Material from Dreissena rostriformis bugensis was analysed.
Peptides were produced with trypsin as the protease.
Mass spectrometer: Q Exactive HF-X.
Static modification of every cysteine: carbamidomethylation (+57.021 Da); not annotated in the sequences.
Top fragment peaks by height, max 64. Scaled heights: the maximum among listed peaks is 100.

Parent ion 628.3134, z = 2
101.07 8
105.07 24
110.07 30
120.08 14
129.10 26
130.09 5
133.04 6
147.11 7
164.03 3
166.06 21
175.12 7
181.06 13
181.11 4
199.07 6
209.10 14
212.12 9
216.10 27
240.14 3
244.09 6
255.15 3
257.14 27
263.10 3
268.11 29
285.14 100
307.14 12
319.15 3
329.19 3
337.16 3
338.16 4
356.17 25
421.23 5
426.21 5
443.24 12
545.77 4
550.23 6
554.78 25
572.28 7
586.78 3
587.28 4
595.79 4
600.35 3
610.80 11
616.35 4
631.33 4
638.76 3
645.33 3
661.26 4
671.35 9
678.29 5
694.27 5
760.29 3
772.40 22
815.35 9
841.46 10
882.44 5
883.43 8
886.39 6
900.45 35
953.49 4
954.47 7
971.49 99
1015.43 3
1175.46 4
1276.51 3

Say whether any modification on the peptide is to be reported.
No reportable modification.

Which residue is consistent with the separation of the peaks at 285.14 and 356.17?
They sit 71.03 apart, and that matches alanine (A) (residue mass 71.04).

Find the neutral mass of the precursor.
1254.612 Da, which is the difference m/z − 1.00728 multiplied by 2.

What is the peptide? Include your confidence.
FHAQTVENGPR
ID confidence: almost certain

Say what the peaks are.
{"y1": 175.12, "y3": 329.19, "y4": 443.24, "y5": 572.28, "y6": 671.35, "y7": 772.40, "y8": 900.45, "y9": 971.49, "y10²⁺": 554.78, "b2": 285.14, "b3": 356.17, "y2-NH3": 255.15, "y4-NH3": 426.21, "y8-H2O": 882.44, "y8-NH3": 883.43, "y9-NH3": 954.47, "y10-H2O²⁺": 545.77, "b3-H2O": 338.16, "a2": 257.14, "internal-HA-CO": 181.11, "internal-HA": 209.10, "internal-EN-CO": 216.10, "internal-EN": 244.09, "internal-HAQ": 337.16, "immonium Q": 101.07, "immonium H": 110.07, "immonium F": 120.08}